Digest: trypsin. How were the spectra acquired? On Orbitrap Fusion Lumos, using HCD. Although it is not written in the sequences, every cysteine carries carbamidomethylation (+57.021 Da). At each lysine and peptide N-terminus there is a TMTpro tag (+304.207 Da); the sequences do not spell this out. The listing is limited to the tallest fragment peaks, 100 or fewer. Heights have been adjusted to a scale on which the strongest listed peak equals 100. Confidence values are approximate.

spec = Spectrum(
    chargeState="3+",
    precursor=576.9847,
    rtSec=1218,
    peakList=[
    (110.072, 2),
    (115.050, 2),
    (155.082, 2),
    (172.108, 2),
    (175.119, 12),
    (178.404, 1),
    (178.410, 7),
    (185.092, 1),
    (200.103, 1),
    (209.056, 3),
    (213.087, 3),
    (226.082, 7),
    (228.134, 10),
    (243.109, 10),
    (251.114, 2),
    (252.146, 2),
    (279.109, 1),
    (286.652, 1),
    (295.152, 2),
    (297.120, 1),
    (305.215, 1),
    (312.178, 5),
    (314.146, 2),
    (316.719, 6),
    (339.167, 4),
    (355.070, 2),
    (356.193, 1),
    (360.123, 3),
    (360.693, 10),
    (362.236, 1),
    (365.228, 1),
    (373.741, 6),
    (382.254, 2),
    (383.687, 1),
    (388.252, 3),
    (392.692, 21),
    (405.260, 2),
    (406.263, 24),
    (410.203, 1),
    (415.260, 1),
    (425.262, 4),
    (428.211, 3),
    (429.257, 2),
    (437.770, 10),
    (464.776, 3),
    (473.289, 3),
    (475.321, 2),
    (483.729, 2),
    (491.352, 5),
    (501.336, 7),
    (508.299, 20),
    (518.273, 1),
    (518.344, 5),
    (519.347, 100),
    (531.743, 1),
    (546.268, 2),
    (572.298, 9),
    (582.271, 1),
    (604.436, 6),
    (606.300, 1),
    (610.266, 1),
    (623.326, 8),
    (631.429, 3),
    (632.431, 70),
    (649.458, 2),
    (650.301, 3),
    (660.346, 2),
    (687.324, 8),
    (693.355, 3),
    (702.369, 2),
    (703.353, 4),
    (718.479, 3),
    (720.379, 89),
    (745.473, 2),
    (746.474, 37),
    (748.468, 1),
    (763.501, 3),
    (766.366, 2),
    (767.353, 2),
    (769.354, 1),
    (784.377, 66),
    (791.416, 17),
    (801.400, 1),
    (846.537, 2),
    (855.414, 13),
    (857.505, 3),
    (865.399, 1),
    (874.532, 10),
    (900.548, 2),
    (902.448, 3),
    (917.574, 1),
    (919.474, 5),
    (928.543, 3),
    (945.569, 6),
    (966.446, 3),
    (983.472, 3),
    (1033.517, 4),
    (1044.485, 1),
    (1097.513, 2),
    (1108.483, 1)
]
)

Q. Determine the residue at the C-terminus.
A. R, arginine.

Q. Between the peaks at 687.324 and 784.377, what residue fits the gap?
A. The interval measures 97.053 and matches proline (P), residue mass 97.053.

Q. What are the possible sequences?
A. TLLNQAPDM(ox)LHR
Reliability: 99%

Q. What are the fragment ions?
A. 519.35 is b2, 720.38 is y6-CH4SO, 632.43 is b3, 784.38 is y6, 746.47 is b4, 406.26 is b1, 392.69 is y6 2+, 508.30 is y4-CH4SO, 791.42 is y7-CH4SO, 855.41 is y7, 175.12 is y1, 360.69 is y6-CH4SO 2+, 243.11 is int(NQ), 874.53 is b5, 228.13 is int(LN), 572.30 is y4, 687.32 is y5, 623.33 is y5-CH4SO, 501.34 is b2-H2O, 604.44 is a3, 945.57 is b6, 491.35 is a2, 312.18 is y2, 919.47 is y8-CH4SO, 1033.52 is y9-CH4SO, 425.26 is y3, 983.47 is y8, 213.09 is int(PD), 718.48 is a4, 857.51 is b5-NH3, 928.54 is b6-NH3, 360.12 is int(PDM(ox)), 428.21 is y7 2+, 966.45 is y8-NH3, 767.35 is y6-NH3, 846.54 is a5, 314.15 is int(NQA), 1097.51 is y9, 172.11 is int(QA-CO), 295.15 is y2-NH3, 766.37 is y6-H2O, 483.73 is y8-NH3 2+, 110.07 is immonium H, 356.19 is int(LNQ), 286.65 is y4 2+, 610.27 is int(PDM(ox)LH), 383.69 is y6-H2O 2+, 305.22 is tag ion, 185.09 is int(PD-CO), 917.57 is a6, 200.10 is int(QA)

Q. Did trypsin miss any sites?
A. No missed cleavages.

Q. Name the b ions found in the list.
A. b1, b2, b3, b4, b5 and b6.